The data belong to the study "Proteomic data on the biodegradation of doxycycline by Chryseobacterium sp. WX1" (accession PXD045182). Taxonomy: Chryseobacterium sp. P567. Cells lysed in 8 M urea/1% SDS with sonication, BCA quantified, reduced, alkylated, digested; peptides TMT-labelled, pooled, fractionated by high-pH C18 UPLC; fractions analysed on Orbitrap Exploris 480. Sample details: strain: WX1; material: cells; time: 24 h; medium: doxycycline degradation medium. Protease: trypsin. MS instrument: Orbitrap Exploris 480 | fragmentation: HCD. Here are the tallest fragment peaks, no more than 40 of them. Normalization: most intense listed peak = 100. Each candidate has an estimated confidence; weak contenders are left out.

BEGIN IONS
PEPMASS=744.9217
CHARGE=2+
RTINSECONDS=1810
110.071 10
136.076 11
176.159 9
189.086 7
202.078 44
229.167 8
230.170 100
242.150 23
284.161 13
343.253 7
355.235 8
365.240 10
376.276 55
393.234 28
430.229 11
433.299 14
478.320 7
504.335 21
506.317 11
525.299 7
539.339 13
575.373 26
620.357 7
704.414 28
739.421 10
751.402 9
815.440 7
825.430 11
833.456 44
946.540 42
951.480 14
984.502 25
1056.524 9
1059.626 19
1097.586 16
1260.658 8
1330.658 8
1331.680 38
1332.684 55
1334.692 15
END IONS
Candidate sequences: {"TSIQLLEEAQK[TMT6plex]": "90%"}
Modified residues: a TMT 6/10/11-plex tag on K11 | Calculated monoisotopic mass: 1487.8398 Da | Share of listed intensity explained: 48% | Cleavages seen: 8 of 10 | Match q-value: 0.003 | Protein match: Lon protease (lon, A0AAD0YWX3) | Location: 65-75 | Measured neutral mass: 1487.829 Da | Order not fixed by the main ion series: T1-S2, I3-Q4
Peak identities:
  189.086 b2
  230.170 cleaved tag
  284.161 b3-H2O
  355.235 int(IQL)
  376.276 y1
  430.229 b4
  504.335 y2
  525.299 b5-H2O
  575.373 y3
  704.414 y4
  815.440 y5-H2O
  833.456 y5
  946.540 y6
  1059.626 y7